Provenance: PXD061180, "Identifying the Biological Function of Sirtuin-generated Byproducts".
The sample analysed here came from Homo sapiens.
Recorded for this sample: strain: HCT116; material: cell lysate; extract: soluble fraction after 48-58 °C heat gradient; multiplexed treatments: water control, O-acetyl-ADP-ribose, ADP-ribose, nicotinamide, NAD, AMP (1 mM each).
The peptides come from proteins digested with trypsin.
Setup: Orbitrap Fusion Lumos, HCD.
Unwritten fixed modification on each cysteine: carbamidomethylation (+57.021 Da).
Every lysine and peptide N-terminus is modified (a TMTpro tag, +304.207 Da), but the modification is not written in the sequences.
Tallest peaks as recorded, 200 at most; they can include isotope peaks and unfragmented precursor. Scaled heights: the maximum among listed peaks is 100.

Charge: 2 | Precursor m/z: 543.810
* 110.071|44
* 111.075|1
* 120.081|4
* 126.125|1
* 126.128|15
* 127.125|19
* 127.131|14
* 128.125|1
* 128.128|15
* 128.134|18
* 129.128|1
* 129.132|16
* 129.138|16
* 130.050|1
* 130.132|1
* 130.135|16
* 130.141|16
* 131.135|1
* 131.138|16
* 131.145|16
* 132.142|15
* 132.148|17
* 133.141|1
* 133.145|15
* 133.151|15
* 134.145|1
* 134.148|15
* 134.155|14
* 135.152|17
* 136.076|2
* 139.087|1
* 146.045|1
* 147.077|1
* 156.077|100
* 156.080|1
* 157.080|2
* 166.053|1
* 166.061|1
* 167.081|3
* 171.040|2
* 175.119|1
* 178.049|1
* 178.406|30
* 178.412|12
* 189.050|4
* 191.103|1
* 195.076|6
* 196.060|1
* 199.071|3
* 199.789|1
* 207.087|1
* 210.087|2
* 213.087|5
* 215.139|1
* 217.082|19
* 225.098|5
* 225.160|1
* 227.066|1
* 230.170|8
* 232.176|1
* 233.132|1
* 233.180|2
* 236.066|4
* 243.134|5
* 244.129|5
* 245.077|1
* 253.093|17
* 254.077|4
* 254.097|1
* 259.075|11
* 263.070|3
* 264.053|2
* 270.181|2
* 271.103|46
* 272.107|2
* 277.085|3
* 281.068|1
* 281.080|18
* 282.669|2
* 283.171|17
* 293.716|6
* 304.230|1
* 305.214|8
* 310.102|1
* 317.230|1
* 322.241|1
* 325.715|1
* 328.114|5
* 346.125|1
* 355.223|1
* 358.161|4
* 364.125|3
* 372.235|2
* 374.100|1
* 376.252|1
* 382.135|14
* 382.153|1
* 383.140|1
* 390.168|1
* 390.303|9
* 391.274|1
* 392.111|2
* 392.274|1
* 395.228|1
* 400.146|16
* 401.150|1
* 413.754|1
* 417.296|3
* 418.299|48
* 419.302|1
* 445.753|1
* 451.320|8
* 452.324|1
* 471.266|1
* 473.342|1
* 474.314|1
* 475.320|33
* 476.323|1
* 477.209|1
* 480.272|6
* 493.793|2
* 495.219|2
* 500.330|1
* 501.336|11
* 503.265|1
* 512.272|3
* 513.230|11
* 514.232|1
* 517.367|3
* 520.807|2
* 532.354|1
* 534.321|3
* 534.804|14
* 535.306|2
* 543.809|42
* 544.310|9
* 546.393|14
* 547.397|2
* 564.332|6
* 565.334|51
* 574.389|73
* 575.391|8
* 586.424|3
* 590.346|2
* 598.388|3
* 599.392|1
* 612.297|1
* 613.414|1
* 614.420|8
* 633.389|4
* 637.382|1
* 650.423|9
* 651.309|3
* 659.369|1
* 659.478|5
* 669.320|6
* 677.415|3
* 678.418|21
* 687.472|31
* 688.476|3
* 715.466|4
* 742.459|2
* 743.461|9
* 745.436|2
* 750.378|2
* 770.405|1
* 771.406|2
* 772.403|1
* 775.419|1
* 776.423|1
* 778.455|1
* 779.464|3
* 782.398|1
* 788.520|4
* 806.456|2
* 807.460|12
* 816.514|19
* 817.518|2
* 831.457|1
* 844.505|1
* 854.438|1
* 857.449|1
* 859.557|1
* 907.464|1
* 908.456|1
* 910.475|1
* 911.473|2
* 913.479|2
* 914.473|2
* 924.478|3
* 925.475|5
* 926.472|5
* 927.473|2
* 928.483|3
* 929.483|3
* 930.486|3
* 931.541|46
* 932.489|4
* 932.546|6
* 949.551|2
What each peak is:
mz,ion
156.077,y1+
574.389,b3+
418.299,b1+
271.103,y2+
931.541,b6+
110.071,H immonium
543.809,parent++
475.320,b2+
687.472,b4+
217.082,internal-ED-CO
816.514,b5+
127.125,reporter ion
128.134,reporter ion
132.148,reporter ion
135.152,reporter ion
253.093,y2-H2O+
131.138,reporter ion
130.141,reporter ion
130.135,reporter ion
129.132,reporter ion
129.138,reporter ion
400.146,y3+
131.145,reporter ion
132.142,reporter ion
134.148,reporter ion
133.145,reporter ion
126.128,reporter ion
133.151,reporter ion
128.128,reporter ion
134.155,reporter ion
382.135,y3-H2O+
534.804,parent-H2O++
546.393,a3+
127.131,reporter ion
513.230,y4+
390.303,a1+
544.310,parent++ isotope
305.214,cleaved tag
575.391,b3+ isotope
669.320,y6+
932.546,b6+ isotope
243.134,internal-IE
659.478,a4+
788.520,a5+
358.161,internal-IED
688.476,b4+ isotope
651.309,y6-H2O+
817.518,b5+ isotope
495.219,y4-H2O+
535.306,parent-H2O++ isotope
157.080,y1+ isotope
547.397,a3+ isotope
270.181,internal-GVI
272.107,y2+ isotope
612.297,y5+
111.075,H immonium isotope
227.066,internal-ED-H2O
476.323,b2+ isotope
401.150,y3+ isotope
254.097,y2-H2O+ isotope
130.132,reporter ion
245.077,internal-ED
128.125,reporter ion
133.141,reporter ion
126.125,reporter ion
514.232,y4+ isotope
215.139,internal-IE-CO
131.135,reporter ion
383.140,y3-H2O+ isotope
419.302,b1+ isotope
134.145,reporter ion
129.128,reporter ion
Call: LGVIEDH
Chance of being right: 99%
Molecular formula: C42[13C]7H80N10[15N]2O15; Cleavages seen: 6 of 6; Measured neutral mass: 1085.605 Da; Residues whose order the peaks leave open: none